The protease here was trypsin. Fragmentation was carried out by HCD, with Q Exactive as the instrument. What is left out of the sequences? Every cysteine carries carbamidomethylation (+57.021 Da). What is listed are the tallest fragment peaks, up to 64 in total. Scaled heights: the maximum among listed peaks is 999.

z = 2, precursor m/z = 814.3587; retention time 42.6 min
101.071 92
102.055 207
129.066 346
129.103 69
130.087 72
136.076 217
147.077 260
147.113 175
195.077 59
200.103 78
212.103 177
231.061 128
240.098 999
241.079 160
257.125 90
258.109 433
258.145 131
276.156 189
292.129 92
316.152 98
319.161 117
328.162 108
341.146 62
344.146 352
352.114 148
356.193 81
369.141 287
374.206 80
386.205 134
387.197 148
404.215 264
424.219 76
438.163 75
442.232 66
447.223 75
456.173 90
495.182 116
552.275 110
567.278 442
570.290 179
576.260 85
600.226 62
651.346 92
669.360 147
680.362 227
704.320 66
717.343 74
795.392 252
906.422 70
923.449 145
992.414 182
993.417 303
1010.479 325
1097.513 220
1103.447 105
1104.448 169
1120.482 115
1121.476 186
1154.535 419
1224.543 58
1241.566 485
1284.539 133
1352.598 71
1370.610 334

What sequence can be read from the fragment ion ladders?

Precursor record: m/z 814.3587 | charge 2+ | neutral mass 1626.703 Da.

Take water plus a proton (19.018) as the start and read the y series from the C-terminus:
y1 147.113: +128.095 = K
y2 276.156: +129.043 = E
y3 404.215: +128.059 = Q
y4 567.278: +163.063 = Y
y5 680.362: +113.084 = L/I
y6 795.392: +115.030 = D
y7 923.449: +128.057 = Q
y8 1010.479: +87.030 = S
y9 1097.513: +87.034 = S
y10 1154.535: +57.022 = G
y11 1241.566: +87.031 = S
y12 1370.610: +129.044 = E
Whole peptide (MH+) minus the last y ion: 257.10 = possibly A + W, or C(+57.02) + P, or E + Q (order not shown)

Sequence with mass gaps: [gap 257.10]ESGSSQDLYQEK. I and L are not distinguished.

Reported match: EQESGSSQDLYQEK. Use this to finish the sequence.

EQ weighs 257.101, for the gap of 257.10.
Total: 1626.701 Da calculated, 1626.703 Da from the precursor.

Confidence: secure
Ion assignments:
147.11 → y1
276.16 → y2
404.22 → y3
567.28 → y4
680.36 → y5
795.39 → y6
923.45 → y7
1010.48 → y8
1097.51 → y9
1154.54 → y10
1241.57 → y11
1370.61 → y12
258.11 → b2
129.10 → y1-H2O
130.09 → y1-NH3
258.15 → y2-H2O
386.21 → y3-H2O
906.42 → y7-NH3
1224.54 → y11-NH3
1352.60 → y12-H2O
240.10 → b2-H2O
241.08 → b2-NH3
369.14 → b3-H2O
456.17 → b4-H2O
600.23 → b6-H2O
102.06 → a1
292.13 → int YQ
101.07 → immonium Q
136.08 → immonium Y